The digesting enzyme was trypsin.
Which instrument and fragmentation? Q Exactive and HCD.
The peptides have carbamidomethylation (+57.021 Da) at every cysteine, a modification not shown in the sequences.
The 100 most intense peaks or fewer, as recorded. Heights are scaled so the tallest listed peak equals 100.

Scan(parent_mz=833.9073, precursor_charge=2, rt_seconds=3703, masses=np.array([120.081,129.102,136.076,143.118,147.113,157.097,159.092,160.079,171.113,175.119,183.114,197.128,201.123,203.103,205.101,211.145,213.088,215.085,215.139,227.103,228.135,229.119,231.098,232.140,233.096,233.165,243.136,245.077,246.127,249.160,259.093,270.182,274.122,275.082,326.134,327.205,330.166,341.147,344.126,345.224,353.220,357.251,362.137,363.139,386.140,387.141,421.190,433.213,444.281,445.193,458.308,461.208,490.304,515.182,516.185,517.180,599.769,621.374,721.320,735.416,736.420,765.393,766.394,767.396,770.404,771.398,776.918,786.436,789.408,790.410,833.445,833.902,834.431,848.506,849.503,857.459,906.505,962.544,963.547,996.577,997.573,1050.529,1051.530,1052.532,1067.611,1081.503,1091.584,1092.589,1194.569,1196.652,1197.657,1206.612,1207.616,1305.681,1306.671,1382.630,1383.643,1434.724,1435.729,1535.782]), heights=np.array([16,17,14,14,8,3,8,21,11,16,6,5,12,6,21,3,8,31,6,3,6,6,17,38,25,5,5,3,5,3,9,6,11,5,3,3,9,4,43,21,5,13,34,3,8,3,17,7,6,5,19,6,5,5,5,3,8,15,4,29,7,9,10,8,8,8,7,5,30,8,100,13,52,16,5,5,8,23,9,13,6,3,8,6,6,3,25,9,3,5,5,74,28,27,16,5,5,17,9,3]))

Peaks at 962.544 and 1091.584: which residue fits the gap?
They sit 129.040 apart, and that matches glutamate (E) (residue mass 129.043).

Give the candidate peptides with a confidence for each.
MTEVDENLNYLLGR (confidence 0.99)

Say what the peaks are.
136.076 is immonium Y, 143.118 is int(LG-CO), 171.113 is int(LG), 175.119 is y1, 201.123 is int(EV-CO), 203.103 is int(TE-CO), 205.101 is a2, 213.088 is int(TE-H2O), 215.085 is b2-H2O, 228.135 is int(NL), 229.119 is int(EV), 231.098 is int(TE), 232.140 is y2, 233.096 is b2, 245.077 is int(DE), 330.166 is int(TEV), 344.126 is b3-H2O, 345.224 is y3, 362.137 is b3, 363.139 is b3 M+1, 433.213 is a4, 445.193 is int(TEVD), 458.308 is y4, 461.208 is b4, 621.374 is y5, 735.416 is y6, 736.420 is y6 M+1, 848.506 is y7, 849.503 is y7 M+1, 962.544 is y8, 963.547 is y8 M+1, 1091.584 is y9, 1092.589 is y9 M+1, 1206.612 is y10, 1207.616 is y10 M+1, 1305.681 is y11, 1434.724 is y12, 1435.729 is y12 M+1, 1535.782 is y13

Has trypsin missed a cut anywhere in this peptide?
Zero.